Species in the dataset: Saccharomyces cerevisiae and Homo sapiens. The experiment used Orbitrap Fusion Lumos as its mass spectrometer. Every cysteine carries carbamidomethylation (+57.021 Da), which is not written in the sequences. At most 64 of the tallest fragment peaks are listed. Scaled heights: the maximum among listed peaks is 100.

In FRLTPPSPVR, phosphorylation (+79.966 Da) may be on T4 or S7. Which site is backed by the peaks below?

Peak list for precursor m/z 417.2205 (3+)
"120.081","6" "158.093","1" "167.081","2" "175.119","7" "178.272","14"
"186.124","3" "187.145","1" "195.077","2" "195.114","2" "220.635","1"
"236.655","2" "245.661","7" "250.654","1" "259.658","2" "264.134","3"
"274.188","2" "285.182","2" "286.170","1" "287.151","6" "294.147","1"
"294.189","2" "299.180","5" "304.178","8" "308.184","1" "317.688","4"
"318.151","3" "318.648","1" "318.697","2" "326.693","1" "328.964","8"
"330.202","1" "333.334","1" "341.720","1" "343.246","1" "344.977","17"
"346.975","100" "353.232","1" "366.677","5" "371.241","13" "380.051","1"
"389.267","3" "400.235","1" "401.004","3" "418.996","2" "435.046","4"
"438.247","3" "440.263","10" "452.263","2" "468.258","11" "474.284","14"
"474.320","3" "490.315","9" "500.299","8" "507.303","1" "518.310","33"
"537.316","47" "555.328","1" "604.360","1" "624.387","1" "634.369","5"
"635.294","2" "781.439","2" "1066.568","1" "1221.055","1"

The signal assigned to y5^2+ at 318.151, y6^2+ at 366.677 and b4 at 518.310 is compatible with S7 and not with T4. The modification lies on S7, hence FRLTPPS[Phospho]PVR.

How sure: 99%
Peak labels: 120.081: F immonium | 158.093: y1-NH3 | 175.119: y1 | 186.124: y3^2+ | 195.114: int. PP | 220.635: y4-H3PO4^2+ | 250.654: b4-H2O^2+ | 259.658: b4^2+ | 274.188: y2 | 286.170: b2-H2O | 287.151: b2-NH3 | 299.180: b5-H2O^2+ | 304.178: b2 | 308.184: b5^2+ | 317.688: y6-H3PO4^2+ | 318.151: y5^2+ | 318.648: y5^2+ iso1 | 353.232: y3-H2O | 366.677: y6^2+ | 371.241: y3 | 389.267: a3 | 400.235: b3-NH3 | 440.263: y4-H3PO4 | 490.315: a4 | 500.299: b4-H2O | 518.310: b4 | 537.316: y5-H3PO4 | 634.369: y6-H3PO4 | 635.294: y5 | 781.439: b7-H3PO4